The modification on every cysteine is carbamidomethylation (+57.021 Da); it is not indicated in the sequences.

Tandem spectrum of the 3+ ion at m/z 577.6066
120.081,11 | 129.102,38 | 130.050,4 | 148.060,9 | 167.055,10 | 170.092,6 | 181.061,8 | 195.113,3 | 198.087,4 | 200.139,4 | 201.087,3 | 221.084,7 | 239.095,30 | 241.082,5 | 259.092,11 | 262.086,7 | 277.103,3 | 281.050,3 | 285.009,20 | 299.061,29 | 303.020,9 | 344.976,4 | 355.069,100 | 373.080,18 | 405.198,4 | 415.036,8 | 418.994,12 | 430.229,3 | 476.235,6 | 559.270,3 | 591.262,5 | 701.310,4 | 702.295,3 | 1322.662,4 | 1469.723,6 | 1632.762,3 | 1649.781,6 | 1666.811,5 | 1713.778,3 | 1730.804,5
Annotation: 148.060 [y(1) +E], 277.103 [y(2) +E], 405.198 [y(3) +K], 476.235 [y(4) +A], 591.262 [y(5) +D], 1322.662 [y(11)], 1469.723 [y(12) +F], 262.086 [b(2) +NM[Oxidation]], 130.050 [y(1)-H2O], 259.092 [y(2)-H2O], 701.310 [y(6)-H2O], 702.295 [y(6)-NH3], 198.087 [b(2)-CH4SO], 1730.804 [prec], 120.081 [imm. F]
Sequence: NM[Oxidation]FKKFAEQDAKEE
Assignment confidence: 0.99
Precursor error: -0.1 ppm | Bonds covered: 7 of 13 | Source protein: Peptidyl-prolyl cis-trans isomerase FKBP5 (FKBP5, Q13451) | Taxon: Homo sapiens | Cleavage: one end was not made by the enzyme | Residues whose order the peaks leave open: N1-M2, K4-Q9

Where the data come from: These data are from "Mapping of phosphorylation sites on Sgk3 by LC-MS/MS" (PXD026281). Sampled organism(s): Homo sapiens. Sample conditions: strain: HEK 293T cells (expression host); material: purified recombinant Sgk3 protein; extract: GluC digest. The digestion used Glu-C. Spectra from Q Exactive. The software merged each recognised isotope cluster into one peak at charge 1.